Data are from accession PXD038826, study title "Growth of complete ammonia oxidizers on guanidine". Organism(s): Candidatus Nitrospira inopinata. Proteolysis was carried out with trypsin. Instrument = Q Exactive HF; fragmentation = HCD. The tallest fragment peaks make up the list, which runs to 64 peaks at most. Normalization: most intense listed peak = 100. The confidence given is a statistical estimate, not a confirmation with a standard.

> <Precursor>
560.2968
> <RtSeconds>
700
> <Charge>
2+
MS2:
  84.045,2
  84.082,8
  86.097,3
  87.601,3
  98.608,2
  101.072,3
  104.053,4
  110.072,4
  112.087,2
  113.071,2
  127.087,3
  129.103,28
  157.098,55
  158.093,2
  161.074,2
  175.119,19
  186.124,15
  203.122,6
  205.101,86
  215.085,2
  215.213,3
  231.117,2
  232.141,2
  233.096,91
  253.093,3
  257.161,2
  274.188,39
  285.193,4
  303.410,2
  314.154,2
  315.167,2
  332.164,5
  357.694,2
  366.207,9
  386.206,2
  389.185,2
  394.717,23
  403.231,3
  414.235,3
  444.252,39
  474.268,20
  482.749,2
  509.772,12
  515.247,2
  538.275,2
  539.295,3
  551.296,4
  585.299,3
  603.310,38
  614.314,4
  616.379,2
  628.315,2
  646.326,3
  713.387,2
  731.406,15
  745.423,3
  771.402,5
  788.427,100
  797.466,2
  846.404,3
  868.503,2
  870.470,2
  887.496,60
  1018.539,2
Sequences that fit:
#1 TMVGKEAEVR (near certain, 99%)
Modified residues: none | Monoisotopic mass: 1118.5754 Da | Share of listed intensity explained: 93% | Bonds covered: 9 of 9 | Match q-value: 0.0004 | Protein's organism: Candidatus Nitrospira | Residues whose order the peaks leave open: none
Annotated peaks:
- imm. E-H2O, 84.045
- imm. K-NH3, 84.082
- imm. M, 104.053
- imm. R-NH3, 112.087
- internal-VG-CO, 129.103
- internal-VG, 157.098
- y1-NH3, 158.093
- y1, 175.119
- internal-GK, 186.124
- internal-MV-CO, 203.122
- a2, 205.101
- b2-H2O, 215.085
- internal-MV, 231.117
- b2, 233.096
- y2-NH3, 257.161
- y2, 274.188
- internal-VGK, 285.193
- b3-H2O, 314.154
- internal-GKE, 315.167
- b3, 332.164
- y6-NH3²⁺, 357.694
- y6²⁺, 366.207
- y3-NH3, 386.206
- b4, 389.185
- y7²⁺, 394.717
- y3, 403.231
- internal-VGKE, 414.235
- y8²⁺, 444.252
- y4, 474.268
- y9²⁺, 509.772
- precursor-H2O²⁺, 551.296
- y5-H2O, 585.299
- y5, 603.310
- b6-H2O, 628.315
- b6, 646.326
- y6, 731.406
- y7-NH3, 771.402
- y7, 788.427
- b8, 846.404
- y8-NH3, 870.470
- y8, 887.496
- y9, 1018.539